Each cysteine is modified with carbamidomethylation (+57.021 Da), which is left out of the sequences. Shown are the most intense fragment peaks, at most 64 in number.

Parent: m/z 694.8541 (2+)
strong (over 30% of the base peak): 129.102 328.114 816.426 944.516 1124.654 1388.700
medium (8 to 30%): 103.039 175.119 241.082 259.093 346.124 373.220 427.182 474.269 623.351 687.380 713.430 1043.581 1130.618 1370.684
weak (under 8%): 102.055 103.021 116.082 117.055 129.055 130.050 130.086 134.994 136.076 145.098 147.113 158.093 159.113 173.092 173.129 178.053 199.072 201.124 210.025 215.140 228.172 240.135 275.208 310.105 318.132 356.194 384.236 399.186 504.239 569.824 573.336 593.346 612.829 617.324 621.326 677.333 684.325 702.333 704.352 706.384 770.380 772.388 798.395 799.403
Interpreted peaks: 102.055: a1+, 130.050: b1+, 158.093: y1-NH3+, 173.129: VT-CO internal, 175.119: y1+, 201.124: VT internal, 228.172: VK internal, 241.082: b2-H2O+, 259.093: b2+, 318.132: a3+, 328.114: b3-H2O+, 346.124: b3+, 356.194: y3-NH3+, 373.220: y3+, 427.182: b4-H2O+, 474.269: y4+, 573.336: y5+, 621.326: y11-H2O++, 684.325: b6-H2O+, 687.380: y6+, 702.333: b6+, 799.403: y7-NH3+, 816.426: y7+, 944.516: y8+, 1043.581: y9+, 1130.618: y10+, 1388.700: precursor+
Putative IDs:
1. (ac)-SESVKENVTPTR (prob. 99%)
Modified residues: acetylation on the N-terminus; Matched intensity: 66%; Cleavages seen: 10 of 11; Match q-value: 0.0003; Protein match: E3 ubiquitin-protein ligase HEL2 (HEL2, Q05580); Location: 2-13; Species: Saccharomyces cerevisiae

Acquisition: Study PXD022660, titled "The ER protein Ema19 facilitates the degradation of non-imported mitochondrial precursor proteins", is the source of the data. The study covers Chlamydomonas reinhardtii and Saccharomyces cerevisiae. Yeast grown in full glucose medium, glass-bead lysis, GFP-Trap pull-down, on-bead trypsin digest, C18 stage tips; 30 cm C18 column, 90 min gradient, Q Exactive HF, data-dependent top15 HCD. Enzyme used for proteolysis: trypsin. MS used: Q Exactive HF. The peak lists were processed by MaxQuant, which moves fragments of known charge to their 1+ m/z.